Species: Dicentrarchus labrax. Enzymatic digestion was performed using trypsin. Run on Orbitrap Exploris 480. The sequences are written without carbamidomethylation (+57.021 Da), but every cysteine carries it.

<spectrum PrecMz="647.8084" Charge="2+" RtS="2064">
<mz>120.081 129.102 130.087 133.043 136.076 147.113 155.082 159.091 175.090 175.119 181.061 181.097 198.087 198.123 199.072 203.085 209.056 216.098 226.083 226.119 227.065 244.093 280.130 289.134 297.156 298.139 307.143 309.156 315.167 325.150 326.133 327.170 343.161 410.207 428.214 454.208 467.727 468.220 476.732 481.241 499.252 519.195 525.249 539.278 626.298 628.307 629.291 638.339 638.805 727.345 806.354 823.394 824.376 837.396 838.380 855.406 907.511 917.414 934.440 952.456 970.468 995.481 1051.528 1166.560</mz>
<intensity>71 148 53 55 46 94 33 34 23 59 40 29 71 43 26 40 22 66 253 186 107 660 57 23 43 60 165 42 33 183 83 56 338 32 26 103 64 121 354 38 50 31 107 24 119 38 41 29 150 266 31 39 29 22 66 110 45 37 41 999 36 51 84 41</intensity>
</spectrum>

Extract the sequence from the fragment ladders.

For precursor m/z 647.8084 and charge 2+: neutral mass 1293.602 Da.

We read the y series from the C-terminus, starting from water plus a proton (19.018):
y1 147.113: +128.095 = K
y2 307.143: +160.030 = C(+57.02)
y3 454.208: +147.065 = F
y4 525.249: +71.041 = A
y5 626.298: +101.049 = T
y6 727.345: +101.047 = T
y7 855.406: +128.061 = Q
y8 952.456: +97.050 = P
y9 1051.528: +99.072 = V
y10 1166.560: +115.032 = D
What is left from the last y ion to MH+: 128.05 = Q

Stepping through the b ions from the N-terminus, beginning from a proton (1.007):
b2 244.093: +243.086 = possibly D + Q, or E + N, or G + W (order not shown)
b3 343.161: +99.068 = V

So the match is QDVPQTTAFCK, and its mass works out to 1293.602 Da.

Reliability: near certain, 99%
Assigned peaks: 120.081 [immonium F], 129.102 [y1-H2O], 130.087 [y1-NH3], 133.043 [immonium C(cam)], 147.113 [y1], 198.123 [int(PQ-CO)], 216.098 [a2], 226.083 [b2-H2O], 226.119 [int(PQ)], 227.065 [b2-NH3], 244.093 [b2], 289.134 [y2-H2O], 307.143 [y2], 315.167 [a3], 325.150 [b3-H2O], 326.133 [b3-NH3], 343.161 [b3], 428.214 [int(PQTT)], 454.208 [y3], 467.727 [y8-H2O++], 468.220 [y8-NH3++], 476.732 [y8++], 499.252 [int(PQTTA)], 525.249 [y4], 626.298 [y5], 638.805 [precursor-H2O++], 727.345 [y6], 823.394 [b8-H2O], 824.376 [b8-NH3], 837.396 [y7-H2O], 838.380 [y7-NH3], 855.406 [y7], 934.440 [y8-H2O], 952.456 [y8], 970.468 [b9-H2O], 1051.528 [y9], 1166.560 [y10]